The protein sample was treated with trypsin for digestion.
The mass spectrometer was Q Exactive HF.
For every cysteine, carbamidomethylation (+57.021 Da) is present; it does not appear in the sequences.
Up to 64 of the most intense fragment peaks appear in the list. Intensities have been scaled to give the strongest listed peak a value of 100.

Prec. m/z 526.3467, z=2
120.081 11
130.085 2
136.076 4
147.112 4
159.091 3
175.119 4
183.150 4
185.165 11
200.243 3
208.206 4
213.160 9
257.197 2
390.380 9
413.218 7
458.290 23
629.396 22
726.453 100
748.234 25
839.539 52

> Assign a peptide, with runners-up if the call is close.
LVLPLVLER, 99%

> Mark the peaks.
y1 175.119
a2 185.165
b2 213.160
y5 629.396
y6 726.453
y7 839.539

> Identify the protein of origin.
Proteasome activator Blm10 mid region domain-containing protein (CHLRE_14g628702v5, A0A2K3CYI3), residues 547 to 555.